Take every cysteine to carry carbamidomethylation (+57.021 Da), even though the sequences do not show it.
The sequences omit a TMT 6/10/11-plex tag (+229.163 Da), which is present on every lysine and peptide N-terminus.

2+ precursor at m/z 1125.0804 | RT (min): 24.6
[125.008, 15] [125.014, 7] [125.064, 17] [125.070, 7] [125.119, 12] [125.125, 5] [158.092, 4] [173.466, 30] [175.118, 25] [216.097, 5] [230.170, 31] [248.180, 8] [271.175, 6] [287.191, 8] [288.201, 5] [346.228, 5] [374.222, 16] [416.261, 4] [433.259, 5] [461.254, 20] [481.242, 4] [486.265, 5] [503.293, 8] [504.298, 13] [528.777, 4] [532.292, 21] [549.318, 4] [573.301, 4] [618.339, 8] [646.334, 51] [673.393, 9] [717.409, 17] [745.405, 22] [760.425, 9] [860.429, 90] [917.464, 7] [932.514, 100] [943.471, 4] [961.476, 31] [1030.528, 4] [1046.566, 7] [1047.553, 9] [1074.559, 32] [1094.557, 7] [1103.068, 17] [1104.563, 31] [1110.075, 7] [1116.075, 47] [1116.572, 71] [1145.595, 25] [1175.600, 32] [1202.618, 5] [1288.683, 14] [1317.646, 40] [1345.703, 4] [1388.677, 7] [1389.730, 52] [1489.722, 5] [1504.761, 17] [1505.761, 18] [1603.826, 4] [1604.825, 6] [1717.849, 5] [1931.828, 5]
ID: GSSANVDTLAGDATSGISQIR
Probability: 0.99
Mods: only the fixed ones
Precursor mass error: -1.6 ppm
Matched intensity: 84%
Protein match: Pyrroloquinoline quinone-dependent pyranose dehydrogenase beta-propeller domain-containing protein (CTHT_0041120, G0SA61)
Residues: 204-224
Organism: Chaetomium thermophilum
Neutral mass: 2248.146 Da
Peak identities: 158.092 [y(1)-NH3], 175.118 [y(1)], 216.097 [int(SQ)], 230.170 [whole tag], 271.175 [y(2)-NH3], 287.191 [b(1)], 288.201 [y(2)], 346.228 [a(2)], 374.222 [b(2)], 416.261 [y(3)], 433.259 [a(3)], 461.254 [b(3)], 486.265 [y(4)-NH3], 503.293 [y(4)], 504.298 [a(4)], 532.292 [b(4)], 618.339 [a(5)], 646.334 [b(5)], 673.393 [y(6)], 717.409 [a(6)], 745.405 [b(6)], 760.425 [y(7)], 860.429 [b(7)], 932.514 [y(9)], 943.471 [b(8)-H2O], 961.476 [b(8)], 1046.566 [a(9)], 1074.559 [b(9)], 1104.563 [y(11)], 1116.075 [prec-H2O++], 1116.572 [prec-NH3++], 1145.595 [b(10)], 1175.600 [y(12)], 1202.618 [b(11)], 1288.683 [y(13)], 1317.646 [b(12)], 1388.677 [b(13)], 1389.730 [y(14)], 1489.722 [b(14)], 1504.761 [y(15)], 1505.761 [y(15) M+1], 1603.826 [y(16)], 1604.825 [y(16) M+1]

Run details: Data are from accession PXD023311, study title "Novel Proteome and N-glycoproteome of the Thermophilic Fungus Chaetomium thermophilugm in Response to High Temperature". The sample was prepared from Thermochaetoides thermophila. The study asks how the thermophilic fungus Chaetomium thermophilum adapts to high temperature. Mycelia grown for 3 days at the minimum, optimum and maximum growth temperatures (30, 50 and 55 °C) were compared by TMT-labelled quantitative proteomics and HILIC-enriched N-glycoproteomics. Conditions of this sample: strain: CGMCC 3.17990; material: mycelium; medium: CCM medium; time: 3 days growth; temperature: 30, 50 and 55 °C mixed in one TMT set; fraction: 16. The peptides result from digestion with trypsin. Spectra were recorded on Q Exactive Plus using HCD fragmentation.